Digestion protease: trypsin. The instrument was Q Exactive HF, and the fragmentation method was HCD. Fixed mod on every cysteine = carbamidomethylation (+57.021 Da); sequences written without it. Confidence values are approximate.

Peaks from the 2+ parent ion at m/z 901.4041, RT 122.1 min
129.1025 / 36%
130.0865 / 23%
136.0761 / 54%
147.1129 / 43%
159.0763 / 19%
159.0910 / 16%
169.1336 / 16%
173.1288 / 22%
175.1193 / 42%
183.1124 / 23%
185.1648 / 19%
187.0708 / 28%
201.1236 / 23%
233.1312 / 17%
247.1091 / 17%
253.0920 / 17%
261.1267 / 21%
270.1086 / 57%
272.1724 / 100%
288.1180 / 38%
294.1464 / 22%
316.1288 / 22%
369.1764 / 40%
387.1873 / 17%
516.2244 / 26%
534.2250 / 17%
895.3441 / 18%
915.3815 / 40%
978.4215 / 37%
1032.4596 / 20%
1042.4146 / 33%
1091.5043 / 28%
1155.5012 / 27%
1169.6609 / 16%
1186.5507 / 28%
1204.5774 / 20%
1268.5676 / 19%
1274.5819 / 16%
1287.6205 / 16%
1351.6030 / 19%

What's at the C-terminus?
K (lysine).

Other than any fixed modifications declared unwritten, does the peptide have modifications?
Yes. Mods: oxidation on M5 and oxidation on M14.

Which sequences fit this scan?
DATVM[Oxidation]LLFDNDEQM[Oxidation]K (almost certain)

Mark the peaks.
* 147.1129 = y1
* 294.1464 = y2
* 895.3441 = y7
* 1042.4146 = y8
* 1155.5012 = y9
* 1268.5676 = y10
* 187.0708 = b2
* 288.1180 = b3
* 387.1873 = b4
* 534.2250 = b5
* 129.1025 = y1-H2O
* 130.0865 = y1-NH3
* 978.4215 = y8-CH4SO
* 1091.5043 = y9-CH4SO
* 1204.5774 = y10-CH4SO
* 270.1086 = b3-H2O
* 369.1764 = b4-H2O
* 159.0763 = a2

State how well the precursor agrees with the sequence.
Error +1.5 ppm vs. calculated m/z 901.4028.

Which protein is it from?
26S proteasome non-ATPase regulatory subunit 8 (rpn-12, Q23449, Caenorhabditis elegans), residues 187 to 201.